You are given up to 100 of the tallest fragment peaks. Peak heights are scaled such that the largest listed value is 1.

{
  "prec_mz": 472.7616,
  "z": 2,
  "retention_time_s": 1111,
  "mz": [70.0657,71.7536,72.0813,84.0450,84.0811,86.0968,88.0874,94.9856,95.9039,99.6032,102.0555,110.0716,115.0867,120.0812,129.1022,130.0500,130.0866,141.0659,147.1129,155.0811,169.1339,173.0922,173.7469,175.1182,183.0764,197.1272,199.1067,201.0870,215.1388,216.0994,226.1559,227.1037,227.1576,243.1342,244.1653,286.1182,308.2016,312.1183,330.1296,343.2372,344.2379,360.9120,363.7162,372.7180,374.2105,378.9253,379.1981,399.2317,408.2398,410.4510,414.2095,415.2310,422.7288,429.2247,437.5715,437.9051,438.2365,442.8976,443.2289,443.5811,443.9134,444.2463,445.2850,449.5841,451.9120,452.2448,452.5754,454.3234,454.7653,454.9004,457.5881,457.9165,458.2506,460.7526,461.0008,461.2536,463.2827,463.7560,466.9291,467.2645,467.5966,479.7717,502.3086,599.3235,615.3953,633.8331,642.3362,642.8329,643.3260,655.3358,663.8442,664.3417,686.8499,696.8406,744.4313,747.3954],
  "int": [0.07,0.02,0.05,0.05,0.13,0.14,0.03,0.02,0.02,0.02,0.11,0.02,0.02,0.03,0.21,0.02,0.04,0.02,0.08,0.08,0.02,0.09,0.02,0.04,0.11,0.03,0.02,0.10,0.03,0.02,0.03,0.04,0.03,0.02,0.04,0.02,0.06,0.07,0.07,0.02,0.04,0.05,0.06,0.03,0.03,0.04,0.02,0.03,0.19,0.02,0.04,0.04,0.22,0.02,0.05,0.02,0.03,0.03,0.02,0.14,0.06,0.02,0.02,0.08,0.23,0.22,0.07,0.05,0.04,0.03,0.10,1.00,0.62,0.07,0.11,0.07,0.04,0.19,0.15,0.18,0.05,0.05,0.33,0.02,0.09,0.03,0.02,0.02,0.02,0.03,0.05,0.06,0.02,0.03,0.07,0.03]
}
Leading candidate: EAELGARAK
Chance of being right: 0.99
Calculated monoisotopic mass: 943.5087 Da; Precursor mass error: -0.0 ppm; Protein match: Polyadenylate-binding protein 1 (Pabpc1, P29341); Residues: 180-188; Order taken from the database: A6-A8
Annotation:
| m/z | ion |
|---|---|
| 84.0450 | imm(E-H2O) |
| 84.0811 | imm(K-NH3) |
| 86.0968 | imm(L/I) |
| 102.0555 | a1 |
| 129.1022 | y1-H2O |
| 130.0866 | y1-NH3 |
| 147.1129 | y1 |
| 173.0922 | a2 |
| 183.0764 | b2-H2O |
| 201.0870 | b2 |
| 308.2016 | y6²⁺ |
| 312.1183 | b3-H2O |
| 330.1296 | b3 |
| 363.7162 | y7-H2O²⁺ |
| 372.7180 | y7²⁺ |
| 399.2317 | y8-H2O²⁺ |
| 408.2398 | y8²⁺ |
| 445.2850 | y4 |
| 463.7560 | parent-H2O²⁺ |
| 502.3086 | y5 |
| 615.3953 | y6 |
| 744.4313 | y7 |

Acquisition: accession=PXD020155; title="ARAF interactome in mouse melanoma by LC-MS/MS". Origin (species): Mus musculus. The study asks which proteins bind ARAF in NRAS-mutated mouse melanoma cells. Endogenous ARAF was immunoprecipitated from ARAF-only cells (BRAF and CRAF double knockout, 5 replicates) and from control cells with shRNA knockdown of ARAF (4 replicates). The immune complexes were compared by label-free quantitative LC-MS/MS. Experimental condition: strain: NRAS-mutated mouse melanoma cells; material: cultured melanoma cells; medium: HAM F-12 with 10% fetal bovine serum; extract: anti-ARAF immunoprecipitation, on-bead tryptic digest. The digest was prepared with trypsin. Acquisition: HCD on Q Exactive HF-X.